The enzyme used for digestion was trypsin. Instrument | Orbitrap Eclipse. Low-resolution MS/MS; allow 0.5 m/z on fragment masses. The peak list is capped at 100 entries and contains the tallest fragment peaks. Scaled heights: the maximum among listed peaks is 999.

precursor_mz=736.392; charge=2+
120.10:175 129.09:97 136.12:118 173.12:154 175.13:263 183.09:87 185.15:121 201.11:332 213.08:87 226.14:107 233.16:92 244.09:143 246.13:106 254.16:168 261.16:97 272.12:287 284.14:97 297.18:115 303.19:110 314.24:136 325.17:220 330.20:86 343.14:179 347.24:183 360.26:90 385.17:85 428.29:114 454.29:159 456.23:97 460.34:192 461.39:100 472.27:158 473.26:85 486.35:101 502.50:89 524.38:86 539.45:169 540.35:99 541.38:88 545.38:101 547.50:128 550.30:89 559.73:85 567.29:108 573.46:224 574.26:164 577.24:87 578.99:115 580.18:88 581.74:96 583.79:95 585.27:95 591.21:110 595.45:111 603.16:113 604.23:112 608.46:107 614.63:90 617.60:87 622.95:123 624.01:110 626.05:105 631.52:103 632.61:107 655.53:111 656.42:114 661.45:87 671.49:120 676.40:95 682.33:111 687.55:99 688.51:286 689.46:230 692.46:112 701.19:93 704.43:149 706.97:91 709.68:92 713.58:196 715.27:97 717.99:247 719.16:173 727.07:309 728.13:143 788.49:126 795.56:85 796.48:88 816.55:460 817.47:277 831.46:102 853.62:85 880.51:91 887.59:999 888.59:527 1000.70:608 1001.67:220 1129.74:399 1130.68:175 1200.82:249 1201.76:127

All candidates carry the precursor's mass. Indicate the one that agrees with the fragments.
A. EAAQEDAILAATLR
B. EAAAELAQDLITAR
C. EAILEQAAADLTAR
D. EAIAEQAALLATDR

The peptide is EAAAELAQDLITAR (B).

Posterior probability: 99%
Peak assignments: y8+ (887.59), y9+ (1000.70), y8+ isotope (888.59), y7+ (816.55), y10+ (1129.74), b2+ (201.11), p-H2O++ (727.07), b3+ (272.12), y6+ (688.51), y7+ isotope (817.47), y1+ (175.13), y11+ (1200.82), y5+ (573.46), y9+ isotope (1001.67), b4-H2O+ (325.17), y4+ (460.34), y3+ (347.24), b4+ (343.14), y10+ isotope (1130.68), b3-H2O+ (254.16), b5-H2O+ (454.29), b5+ (472.27), a2+ (173.12), y11+ isotope (1201.76), y6-NH3+ (671.49), b7+ (656.42), b6-H2O+ (567.29), y2+ (246.13), b6+ (585.27), b2-H2O+ (183.09)